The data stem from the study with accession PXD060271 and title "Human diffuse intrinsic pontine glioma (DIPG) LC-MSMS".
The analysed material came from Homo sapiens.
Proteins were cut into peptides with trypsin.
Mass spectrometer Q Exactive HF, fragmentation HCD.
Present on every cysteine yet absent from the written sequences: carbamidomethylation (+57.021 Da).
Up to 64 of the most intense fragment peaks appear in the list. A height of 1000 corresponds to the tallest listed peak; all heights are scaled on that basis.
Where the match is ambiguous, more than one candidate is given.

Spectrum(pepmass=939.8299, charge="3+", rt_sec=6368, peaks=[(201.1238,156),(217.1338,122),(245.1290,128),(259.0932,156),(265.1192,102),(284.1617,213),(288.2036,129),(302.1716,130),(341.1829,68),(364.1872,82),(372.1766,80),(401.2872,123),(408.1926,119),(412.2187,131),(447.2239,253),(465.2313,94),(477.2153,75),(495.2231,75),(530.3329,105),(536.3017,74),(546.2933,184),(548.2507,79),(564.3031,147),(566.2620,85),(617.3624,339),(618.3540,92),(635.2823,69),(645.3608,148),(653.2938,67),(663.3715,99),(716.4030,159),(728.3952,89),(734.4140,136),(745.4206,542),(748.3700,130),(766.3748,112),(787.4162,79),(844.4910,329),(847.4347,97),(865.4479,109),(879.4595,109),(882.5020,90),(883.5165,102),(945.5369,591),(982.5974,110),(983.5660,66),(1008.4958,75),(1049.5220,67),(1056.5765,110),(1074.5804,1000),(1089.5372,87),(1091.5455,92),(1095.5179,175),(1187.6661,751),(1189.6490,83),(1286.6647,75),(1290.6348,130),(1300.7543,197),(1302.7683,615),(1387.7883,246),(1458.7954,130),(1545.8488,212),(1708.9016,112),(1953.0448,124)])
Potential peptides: {"SLTYVVAMPFYSASLIETVQSEIIR": "confident, 99%"}
Modified residues: none
Monoisotopic mass: 2816.4670 Da
Precursor mass error: +0.3 ppm
Backbone bonds with an ion: 20 of 24
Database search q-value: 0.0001
Protein match: Mitochondrial outer membrane protein SLC25A46 (SLC25A46, Q96AG3)
Location: 207-231
Taxon: Homo sapiens
Assignments:
y2: 288.2036
y3: 401.2872
y4: 530.3329
y5: 617.3624
y6: 745.4206
y7: 844.4910
y8: 945.5369
y9: 1074.5804
y10: 1187.6661
y11: 1300.7543
y12: 1387.7883
y14: 1545.8488
y15: 1708.9016
y17: 1953.0448
b2: 201.1238
b3: 302.1716
b4: 465.2313
b5: 564.3031
b6: 663.3715
b7: 734.4140
b8: 865.4479
y6-NH3: 728.3952
y9-H2O: 1056.5765
b3-H2O: 284.1617
b4-H2O: 447.2239
b5-H2O: 546.2933
b6-H2O: 645.3608
b7-H2O: 716.4030
b8-H2O: 847.4347
internal-PF-CO: 217.1338
internal-PF: 245.1290
internal-TY: 265.1192
internal-TYV: 364.1872
internal-PFY: 408.1926
internal-PFYS: 495.2231
internal-PFYSA: 566.2620
internal-PFYSAS: 653.2938